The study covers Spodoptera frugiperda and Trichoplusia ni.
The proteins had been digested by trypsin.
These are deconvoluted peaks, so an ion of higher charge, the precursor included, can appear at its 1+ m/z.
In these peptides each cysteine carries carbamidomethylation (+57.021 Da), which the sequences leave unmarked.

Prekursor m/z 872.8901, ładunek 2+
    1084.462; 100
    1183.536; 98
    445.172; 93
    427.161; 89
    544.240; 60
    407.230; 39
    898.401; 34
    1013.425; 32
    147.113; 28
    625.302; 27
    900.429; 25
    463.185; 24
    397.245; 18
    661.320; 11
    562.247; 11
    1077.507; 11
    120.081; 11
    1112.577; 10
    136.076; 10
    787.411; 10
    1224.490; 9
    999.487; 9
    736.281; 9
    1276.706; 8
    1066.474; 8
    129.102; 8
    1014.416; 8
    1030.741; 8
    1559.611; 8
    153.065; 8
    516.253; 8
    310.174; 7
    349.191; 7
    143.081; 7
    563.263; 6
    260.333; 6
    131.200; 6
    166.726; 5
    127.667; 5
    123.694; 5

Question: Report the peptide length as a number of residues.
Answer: A total of 16 residues.

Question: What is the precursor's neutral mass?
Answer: The value is 1743.766 Da, the product of (m/z − 1.00728) and 2.

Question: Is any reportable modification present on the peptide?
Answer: Yes, it is modified: cyclisation to pyroglutamate on the N-terminus.

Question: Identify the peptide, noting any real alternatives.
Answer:
- (pyro)-QYSTVVADTGDFEAMK: 99%

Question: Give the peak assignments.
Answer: 147.113 y1 +K; 349.191 y3 +AM; 625.302 y5 +FE; 898.401 y8 +TGD; 1013.425 y9 +D; 1084.462 y10 +A; 1183.536 y11 +V; 463.185 b4; 562.247 b5 +V; 661.320 b6 +V; 129.102 y1-H2O; 445.172 b4-H2O; 544.240 b5-H2O; 120.081 imm F; 136.076 imm Y

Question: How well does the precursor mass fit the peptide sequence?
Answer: Error -0.3 ppm vs. calculated m/z 872.8904.

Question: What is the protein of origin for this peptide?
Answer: Transaldolase (LOC113508324, A0A7E5X3X2, Trichoplusia ni), residues 20 to 35.